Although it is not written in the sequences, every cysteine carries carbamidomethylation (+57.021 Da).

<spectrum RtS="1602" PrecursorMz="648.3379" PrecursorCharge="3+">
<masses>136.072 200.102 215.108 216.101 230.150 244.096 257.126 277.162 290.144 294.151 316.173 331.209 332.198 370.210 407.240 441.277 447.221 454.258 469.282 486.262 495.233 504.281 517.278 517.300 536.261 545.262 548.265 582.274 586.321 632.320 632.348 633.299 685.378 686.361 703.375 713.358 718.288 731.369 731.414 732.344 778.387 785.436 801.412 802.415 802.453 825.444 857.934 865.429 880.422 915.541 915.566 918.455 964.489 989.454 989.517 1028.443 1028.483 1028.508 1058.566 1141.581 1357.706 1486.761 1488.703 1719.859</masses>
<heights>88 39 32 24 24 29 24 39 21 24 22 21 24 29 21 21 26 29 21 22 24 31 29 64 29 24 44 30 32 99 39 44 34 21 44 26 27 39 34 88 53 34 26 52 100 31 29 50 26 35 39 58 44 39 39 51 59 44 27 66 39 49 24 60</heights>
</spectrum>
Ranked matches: {"AQGLVSFVIYSQDQIM(ox)K": "confident"}
Modifications: oxidation on M16 | Mass error: +2.5 ppm | Matched intensity: 36% | Cleavages seen: 11 of 16 | Measured neutral mass: 1941.992 Da
Ions assigned: {"b(2)": 200.102, "b(3)": 257.126, "y(2)": 294.151, "b(4)": 370.210, "y(3)": 407.240, "b(5)": 469.282, "y(5)-64": 586.321, "y(5)-18": 632.320, "y(5)-17": 633.299, "b(7)-18": 685.378, "b(7)-17": 686.361, "b(7)": 703.375, "y(6)": 778.387, "b(8)-17": 785.436, "b(8)": 802.453, "y(7)": 865.429, "b(9)": 915.541, "y(8)-64": 964.489, "y(8)": 1028.483, "y(9)": 1141.581}

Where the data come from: The sample was obtained from Rattus rattus. Experimental condition: extract: purified megalin with co-purified proteins. The protease here was trypsin. Instrument | TripleTOF 5600.